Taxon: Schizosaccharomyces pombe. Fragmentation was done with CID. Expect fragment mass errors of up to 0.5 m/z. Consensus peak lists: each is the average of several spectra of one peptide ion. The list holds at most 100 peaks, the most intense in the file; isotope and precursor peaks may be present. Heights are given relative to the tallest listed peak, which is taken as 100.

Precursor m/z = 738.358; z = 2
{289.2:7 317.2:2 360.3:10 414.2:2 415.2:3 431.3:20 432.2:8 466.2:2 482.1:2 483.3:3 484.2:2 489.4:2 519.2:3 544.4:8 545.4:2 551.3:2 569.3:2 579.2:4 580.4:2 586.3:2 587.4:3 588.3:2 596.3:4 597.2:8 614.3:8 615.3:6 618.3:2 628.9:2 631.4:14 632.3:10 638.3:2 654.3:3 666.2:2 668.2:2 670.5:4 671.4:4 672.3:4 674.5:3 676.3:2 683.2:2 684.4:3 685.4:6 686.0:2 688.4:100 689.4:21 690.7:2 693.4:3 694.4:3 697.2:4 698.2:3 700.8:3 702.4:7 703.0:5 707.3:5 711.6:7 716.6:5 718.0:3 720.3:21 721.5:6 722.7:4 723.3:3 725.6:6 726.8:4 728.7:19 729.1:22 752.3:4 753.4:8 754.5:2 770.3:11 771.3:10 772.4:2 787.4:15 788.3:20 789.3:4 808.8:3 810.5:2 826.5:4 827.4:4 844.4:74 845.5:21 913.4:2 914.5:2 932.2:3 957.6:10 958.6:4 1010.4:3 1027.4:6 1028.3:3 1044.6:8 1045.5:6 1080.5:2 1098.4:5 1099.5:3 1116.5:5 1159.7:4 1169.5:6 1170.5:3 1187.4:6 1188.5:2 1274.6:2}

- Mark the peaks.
  688.4 -> y8 | 844.4 -> y10 | 788.3 -> b8 | 431.3 -> y5 | 787.4 -> y9 | 631.4 -> y7 | 770.3 -> b8-H2O | 632.3 -> b6 | 360.3 -> y4 | 957.6 -> y11 | 614.3 -> b6-H2O | 544.4 -> y6 | 1044.6 -> y12 | 432.2 -> b4 | 1169.5 -> b13-H2O | 1116.5 -> b12 | 958.6 -> y11 isotope | 826.5 -> y10-H2O | 789.3 -> b8 isotope | 670.5 -> y8-H2O | 1159.7 -> y13 | 519.2 -> b5 | 415.2 -> b4-NH3 | 1274.6 -> y14 | 545.4 -> y6 isotope | 317.2 -> b3

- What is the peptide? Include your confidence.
  SNDDSIGVGSIAAGGR
Conf.: 99%

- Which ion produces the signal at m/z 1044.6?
  The ion observed at m/z 1044.6 is y12. It represents the last 12 residues (SIGVGSIAAGGR), charge 1+.

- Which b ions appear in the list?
  b3, b4, b5, b6, b8 and b12.